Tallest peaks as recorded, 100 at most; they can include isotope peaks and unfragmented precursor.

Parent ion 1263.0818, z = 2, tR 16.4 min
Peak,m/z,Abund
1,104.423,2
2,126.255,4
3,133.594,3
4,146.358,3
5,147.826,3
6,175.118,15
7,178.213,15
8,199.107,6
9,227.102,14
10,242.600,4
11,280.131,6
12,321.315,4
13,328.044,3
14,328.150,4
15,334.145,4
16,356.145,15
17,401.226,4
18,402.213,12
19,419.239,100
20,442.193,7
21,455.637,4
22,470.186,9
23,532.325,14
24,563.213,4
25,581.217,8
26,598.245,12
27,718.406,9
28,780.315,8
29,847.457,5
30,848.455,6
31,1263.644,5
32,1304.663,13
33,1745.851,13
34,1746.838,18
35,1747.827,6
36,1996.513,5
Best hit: (-17.03)-QAPEENQPTNESLQEEWIPFR [0.90]
Modified residues: cyclisation to pyroglutamate on the N-terminus
Molecular formula: C111H161N29O39
Theoretical neutral mass: 2524.1506 Da
Precursor mass error: -0.6 ppm
Bonds covered: 8 of 20
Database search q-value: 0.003
Observed mass: 2524.149 Da
Residues the ladder does not order: Q1-P3, E4-Q7, P8-E11, S12-E15, P19-F20
Annotation:
  175.12 y1
  199.11 PT internal
  227.10 PE internal
  280.13 b3
  356.15 PEE internal
  402.21 y3-NH3
  419.24 y3
  442.19 PTNE internal
  470.19 PEEN internal
  532.33 y4
  598.25 PEENQ internal
  718.41 y5
  780.32 b7
  847.46 y6
  848.46 y6 M+1
  1304.66 y10
  1745.85 y14

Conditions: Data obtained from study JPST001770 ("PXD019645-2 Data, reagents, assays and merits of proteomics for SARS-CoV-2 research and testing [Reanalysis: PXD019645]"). The peptides result from digestion with trypsin. The experiment used Orbitrap Fusion Lumos as its mass spectrometer.